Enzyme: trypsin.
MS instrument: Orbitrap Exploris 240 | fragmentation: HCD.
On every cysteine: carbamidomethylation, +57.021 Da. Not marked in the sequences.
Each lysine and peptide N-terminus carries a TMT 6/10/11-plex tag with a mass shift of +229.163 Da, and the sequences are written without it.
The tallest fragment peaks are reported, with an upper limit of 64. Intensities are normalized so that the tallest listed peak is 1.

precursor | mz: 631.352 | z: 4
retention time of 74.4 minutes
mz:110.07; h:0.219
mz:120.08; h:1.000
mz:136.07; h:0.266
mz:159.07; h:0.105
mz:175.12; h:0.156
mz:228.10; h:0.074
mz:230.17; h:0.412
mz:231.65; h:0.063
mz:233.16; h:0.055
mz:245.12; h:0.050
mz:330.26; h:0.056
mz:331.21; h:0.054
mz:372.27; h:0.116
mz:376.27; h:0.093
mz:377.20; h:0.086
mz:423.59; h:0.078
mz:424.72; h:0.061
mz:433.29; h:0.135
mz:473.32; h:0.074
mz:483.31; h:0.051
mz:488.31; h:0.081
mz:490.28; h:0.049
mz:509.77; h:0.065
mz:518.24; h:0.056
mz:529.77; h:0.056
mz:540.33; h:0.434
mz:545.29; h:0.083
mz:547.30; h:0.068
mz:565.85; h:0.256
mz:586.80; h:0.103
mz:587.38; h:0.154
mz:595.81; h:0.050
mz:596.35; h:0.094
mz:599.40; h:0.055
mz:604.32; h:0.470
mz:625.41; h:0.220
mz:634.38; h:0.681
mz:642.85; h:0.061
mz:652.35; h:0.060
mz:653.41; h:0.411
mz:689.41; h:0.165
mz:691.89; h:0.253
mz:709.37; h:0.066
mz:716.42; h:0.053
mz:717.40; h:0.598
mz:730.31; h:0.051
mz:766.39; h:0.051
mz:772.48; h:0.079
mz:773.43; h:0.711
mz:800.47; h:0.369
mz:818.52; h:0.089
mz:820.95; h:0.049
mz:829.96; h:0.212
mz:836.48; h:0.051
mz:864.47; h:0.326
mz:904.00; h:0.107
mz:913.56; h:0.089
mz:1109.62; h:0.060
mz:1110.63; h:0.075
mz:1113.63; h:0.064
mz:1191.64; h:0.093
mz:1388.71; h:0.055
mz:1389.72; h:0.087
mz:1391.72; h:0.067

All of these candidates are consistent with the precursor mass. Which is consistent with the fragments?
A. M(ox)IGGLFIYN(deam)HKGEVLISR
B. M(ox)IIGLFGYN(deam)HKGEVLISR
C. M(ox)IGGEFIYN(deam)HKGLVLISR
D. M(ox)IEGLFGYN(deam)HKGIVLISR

Candidate A. b and y ions that find a matching peak: 15 for A, 10 for B, 7 for C and 5 for D.

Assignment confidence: 0.99
Annotated peaks: 110.07 H immonium, 120.08 F immonium, 136.07 Y immonium, 175.12 y1, 230.17 whole tag, 245.12 y2-NH3, 377.20 b1, 483.31 b3-CH4SO, 488.31 y4, 490.28 b2, 540.33 b4-CH4SO, 547.30 b3, 565.85 y8++, 587.38 y5, 604.32 b4, 634.38 y9++, 653.41 b5-CH4SO, 689.41 a5, 691.89 y10++, 716.42 y6, 717.40 b5, 773.43 y11++, 800.47 b6-CH4SO, 820.95 y12-H2O++, 829.96 y12++, 836.48 a6, 864.47 b6, 904.00 b12++, 913.56 b7-CH4SO, 1191.64 b9-CH4SO